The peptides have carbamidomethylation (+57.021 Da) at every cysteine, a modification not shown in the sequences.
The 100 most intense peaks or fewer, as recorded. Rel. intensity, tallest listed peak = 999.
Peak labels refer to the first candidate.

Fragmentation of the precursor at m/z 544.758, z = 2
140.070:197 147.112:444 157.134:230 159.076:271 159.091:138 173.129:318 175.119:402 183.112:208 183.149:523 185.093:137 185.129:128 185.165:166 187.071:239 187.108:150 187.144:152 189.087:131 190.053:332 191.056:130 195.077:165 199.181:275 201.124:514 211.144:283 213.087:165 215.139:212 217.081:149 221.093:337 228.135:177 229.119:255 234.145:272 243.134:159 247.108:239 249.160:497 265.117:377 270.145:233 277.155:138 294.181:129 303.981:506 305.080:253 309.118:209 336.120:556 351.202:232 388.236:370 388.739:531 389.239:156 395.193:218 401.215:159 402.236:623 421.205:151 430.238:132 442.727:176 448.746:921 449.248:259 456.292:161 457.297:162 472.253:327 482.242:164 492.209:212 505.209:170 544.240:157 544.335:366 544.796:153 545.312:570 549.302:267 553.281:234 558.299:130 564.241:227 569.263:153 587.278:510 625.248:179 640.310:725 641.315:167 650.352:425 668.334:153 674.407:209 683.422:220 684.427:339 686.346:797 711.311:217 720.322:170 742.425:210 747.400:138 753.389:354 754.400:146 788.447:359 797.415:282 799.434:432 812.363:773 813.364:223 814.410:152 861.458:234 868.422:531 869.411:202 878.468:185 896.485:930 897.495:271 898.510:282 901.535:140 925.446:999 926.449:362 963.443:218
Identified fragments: 147.112 y1 | 294.181 y2 | 351.202 y3 | 482.242 y4 | 553.281 y5 | 640.310 y6 | 753.389 y7 | 868.422 y8 | 925.446 y9 | 221.093 b2 | 336.120 b3 | 277.155 y2-NH3 | 641.315 y6 isotope | 926.449 y9 isotope
Top candidate: YGDLSAMGFK
Conf.: 99%
Mods: none; Molecular formula: C49H73N11O15S; Matched intensity: 18%; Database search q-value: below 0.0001; Protein match: Long-chain-fatty-acid--CoA ligase ACSBG1 (ACSBG1, Q2KHW5); Taxon: Bos taurus; Residues the ladder does not order: none
Another precursor seems to contribute: EYFTFPASK (2+, m/z 545.27): 234.145 y2 | 402.236 y4 | 549.302 y5 | 650.352 y6 | 797.415 y7

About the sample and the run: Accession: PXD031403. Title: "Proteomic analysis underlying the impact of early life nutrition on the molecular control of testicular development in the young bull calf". The sample originates from Bos taurus. Sample conditions: material: testes parenchyma. The digestion used trypsin. MS/MS on Q Exactive, fragmentation by HCD.